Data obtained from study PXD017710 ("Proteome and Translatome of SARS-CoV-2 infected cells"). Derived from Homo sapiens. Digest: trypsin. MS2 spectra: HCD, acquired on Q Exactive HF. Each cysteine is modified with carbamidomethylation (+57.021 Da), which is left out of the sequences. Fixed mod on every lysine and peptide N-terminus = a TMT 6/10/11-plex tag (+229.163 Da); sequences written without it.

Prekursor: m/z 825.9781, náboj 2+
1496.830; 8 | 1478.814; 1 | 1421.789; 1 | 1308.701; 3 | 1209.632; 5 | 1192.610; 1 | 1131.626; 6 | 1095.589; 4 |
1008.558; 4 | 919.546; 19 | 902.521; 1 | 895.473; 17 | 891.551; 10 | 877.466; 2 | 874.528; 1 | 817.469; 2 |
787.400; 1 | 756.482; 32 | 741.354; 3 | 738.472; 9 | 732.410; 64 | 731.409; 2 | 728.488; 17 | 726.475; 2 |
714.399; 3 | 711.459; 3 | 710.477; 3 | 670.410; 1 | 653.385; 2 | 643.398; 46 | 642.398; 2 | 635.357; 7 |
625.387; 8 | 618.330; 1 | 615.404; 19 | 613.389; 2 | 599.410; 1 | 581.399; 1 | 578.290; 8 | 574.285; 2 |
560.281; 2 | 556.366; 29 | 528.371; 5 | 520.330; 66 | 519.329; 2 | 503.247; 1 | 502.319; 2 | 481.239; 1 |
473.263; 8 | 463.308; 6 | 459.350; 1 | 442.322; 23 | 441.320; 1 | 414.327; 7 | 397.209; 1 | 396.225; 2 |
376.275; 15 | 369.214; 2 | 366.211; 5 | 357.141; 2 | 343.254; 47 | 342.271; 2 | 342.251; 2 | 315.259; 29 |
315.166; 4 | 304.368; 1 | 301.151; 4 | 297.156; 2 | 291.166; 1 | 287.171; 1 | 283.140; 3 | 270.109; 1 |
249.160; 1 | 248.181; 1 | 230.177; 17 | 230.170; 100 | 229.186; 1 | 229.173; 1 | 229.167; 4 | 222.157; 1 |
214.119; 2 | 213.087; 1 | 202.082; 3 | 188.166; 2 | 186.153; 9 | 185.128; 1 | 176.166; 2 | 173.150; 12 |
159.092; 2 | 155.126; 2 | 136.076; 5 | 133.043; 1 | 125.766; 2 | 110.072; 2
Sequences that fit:
- LVNSLYPDGSK (prob. 99%)
Molecular formula: C69[13C]8H125N15[15N]2O22
Monoisotopic mass: 1649.9394 Da
Explained intensity: 82%
Measured neutral mass: 1649.942 Da
Order not fixed by the main ion series: none
Annotated peaks:
mz,ion
136.076,Imm-Y
202.082,int. NS
213.087,int. PD
214.119,int. VN
230.170,tag ion
270.109,int. PDG
283.140,int. VNS-18
297.156,int. NSL-18
301.151,int. VNS
315.166,int. NSL
315.259,a1
343.254,b1
357.141,int. PDGS
376.275,y1
414.327,a2
442.322,b2
463.308,y2
502.319,y3-18
520.330,y3
528.371,a3
556.366,b3
615.404,a4
618.330,y4-17
625.387,b4-18
635.357,y4
643.398,b4
714.399,y5-18
728.488,a5
732.410,y5
738.472,b5-18
756.482,b5
817.469,p-17(2+)
877.466,y6-18
891.551,a6
895.473,y6
902.521,b6-17
919.546,b6
1008.558,y7
1095.589,y8
1131.626,b8
1192.610,y9-17
1209.632,y9
1308.701,y10